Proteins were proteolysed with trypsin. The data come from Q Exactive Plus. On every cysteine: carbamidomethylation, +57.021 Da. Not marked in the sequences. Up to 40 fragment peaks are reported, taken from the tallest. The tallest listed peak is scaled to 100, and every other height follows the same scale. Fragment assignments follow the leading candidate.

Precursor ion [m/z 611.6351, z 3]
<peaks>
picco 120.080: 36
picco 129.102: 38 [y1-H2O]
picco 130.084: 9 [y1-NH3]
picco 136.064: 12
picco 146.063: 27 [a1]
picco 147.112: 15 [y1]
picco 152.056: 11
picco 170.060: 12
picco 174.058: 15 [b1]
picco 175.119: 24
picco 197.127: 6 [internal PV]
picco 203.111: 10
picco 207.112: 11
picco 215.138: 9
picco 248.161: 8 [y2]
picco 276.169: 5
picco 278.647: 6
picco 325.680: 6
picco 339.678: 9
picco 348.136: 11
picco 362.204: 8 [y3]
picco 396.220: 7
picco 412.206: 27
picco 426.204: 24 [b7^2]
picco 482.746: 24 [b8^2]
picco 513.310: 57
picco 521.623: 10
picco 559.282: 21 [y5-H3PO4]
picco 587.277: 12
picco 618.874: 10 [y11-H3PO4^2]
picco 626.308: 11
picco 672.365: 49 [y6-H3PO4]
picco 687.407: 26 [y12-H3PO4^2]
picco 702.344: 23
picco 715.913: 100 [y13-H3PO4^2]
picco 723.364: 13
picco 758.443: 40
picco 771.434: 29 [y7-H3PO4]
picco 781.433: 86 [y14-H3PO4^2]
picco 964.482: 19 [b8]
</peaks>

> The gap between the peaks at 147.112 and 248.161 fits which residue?
The step is 101.049; threonine (T) has residue mass 101.048 and matches it.

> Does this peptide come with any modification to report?
Yep: acetylation on the N-terminus and phosphorylation on S11.

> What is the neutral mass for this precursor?
1831.883 Da, from (m/z − 1.00728) × 3.

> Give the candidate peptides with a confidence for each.
[+42.0106]-MMGHRPVLVLS[+79.9663]QNTK
Match probability: 0.98
Runners-up: n/a